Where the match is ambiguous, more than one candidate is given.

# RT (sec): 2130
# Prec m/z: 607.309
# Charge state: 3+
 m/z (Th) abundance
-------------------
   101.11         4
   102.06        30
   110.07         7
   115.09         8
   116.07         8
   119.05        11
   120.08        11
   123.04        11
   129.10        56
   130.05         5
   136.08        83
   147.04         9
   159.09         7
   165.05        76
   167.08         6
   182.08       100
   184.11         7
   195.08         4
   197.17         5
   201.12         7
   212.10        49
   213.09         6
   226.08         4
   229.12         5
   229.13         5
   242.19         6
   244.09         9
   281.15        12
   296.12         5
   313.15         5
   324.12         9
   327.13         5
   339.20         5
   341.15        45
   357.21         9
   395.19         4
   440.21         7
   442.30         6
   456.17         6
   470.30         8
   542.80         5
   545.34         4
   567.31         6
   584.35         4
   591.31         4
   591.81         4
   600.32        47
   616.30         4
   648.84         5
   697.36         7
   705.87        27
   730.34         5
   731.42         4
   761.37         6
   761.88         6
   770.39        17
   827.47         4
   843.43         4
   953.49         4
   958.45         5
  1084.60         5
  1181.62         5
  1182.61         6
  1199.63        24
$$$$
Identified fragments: y1 (182.08) | y2 (281.15) | b2 (242.19) | b3 (357.21) | b4 (470.30) | b5 (584.35) | b7 (827.47) | b10 (1084.60) | b10^2 (542.80) | b11 (1199.63) | b11^2 (600.32) | b12^2 (648.84) | b13^2 (705.87) | b14^2 (770.39) | b3-H2O (339.20) | b5-NH3 (567.31) | b11-H2O (1181.62) | b11-NH3 (1182.61) | b11-H2O^2 (591.31) | b11-NH3^2 (591.81) | b13-NH3^2 (697.36) | b14-NH3^2 (761.88) | a1 (101.11) | a4 (442.30) | int PN-CO (184.11) | int SL (201.12) | int PN (212.10) | int DP (213.09) | int NE-H2O (226.08) | int LD (229.12) | int NE (244.09) | int DPN (327.13) | int PNE (341.15) | int LDPN (440.21) | int DPNE (456.17) | imm(E) (102.06) | imm(Y) (136.08)
Proposed sequence: KLDINKDGSLDPNEVY 0.99
Formula: C79H126N20O29
Calculated monoisotopic mass: 1818.9000 Da
Explained intensity: 67%
Backbone bonds with an ion: 11 of 15
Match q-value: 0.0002
Precursor neutral mass: 1818.905 Da

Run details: Material from Macrostomum lignano was analysed. Recorded for this sample: strain: DV1; material: tail tissue; extract: deglycosylated. Enzymatic digestion was performed using Lys-N. Spectra were acquired by HCD fragmentation; the instrument was Q Exactive.